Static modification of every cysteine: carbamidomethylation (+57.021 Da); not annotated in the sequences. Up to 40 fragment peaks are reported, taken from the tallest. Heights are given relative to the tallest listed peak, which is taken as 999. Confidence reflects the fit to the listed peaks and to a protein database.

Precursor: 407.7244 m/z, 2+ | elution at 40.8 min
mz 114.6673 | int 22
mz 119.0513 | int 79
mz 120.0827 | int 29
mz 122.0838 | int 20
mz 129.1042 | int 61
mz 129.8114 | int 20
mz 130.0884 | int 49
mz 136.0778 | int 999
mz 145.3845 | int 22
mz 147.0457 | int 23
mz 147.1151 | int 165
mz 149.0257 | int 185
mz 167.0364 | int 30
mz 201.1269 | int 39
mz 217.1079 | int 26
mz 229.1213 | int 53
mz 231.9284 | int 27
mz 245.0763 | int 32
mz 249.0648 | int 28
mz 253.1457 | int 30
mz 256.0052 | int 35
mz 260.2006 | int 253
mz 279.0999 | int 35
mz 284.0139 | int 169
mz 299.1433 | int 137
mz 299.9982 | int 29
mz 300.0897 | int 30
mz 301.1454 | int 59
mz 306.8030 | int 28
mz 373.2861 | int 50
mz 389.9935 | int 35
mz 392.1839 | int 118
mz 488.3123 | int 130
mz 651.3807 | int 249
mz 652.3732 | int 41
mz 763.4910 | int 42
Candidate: YYDILK (likely, 80%); alternatively YYDIIK (long shot, 20%)
The sequence fits with Ile and with Leu.
Observed mass: 813.434 Da
Ions assigned for the leading candidate:
y1-H2O: 129.1042
y1-NH3: 130.0884
immonium Y: 136.0778
y1: 147.1151
internal DI-CO: 201.1269
internal DI: 229.1213
y2: 260.2006
internal YD: 279.0999
a2: 299.1433
y3: 373.2861
internal YDI: 392.1839
y4: 488.3123
y5: 651.3807

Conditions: Organism of origin: Homo sapiens. Digestion protease: trypsin. The fragments were produced by HCD.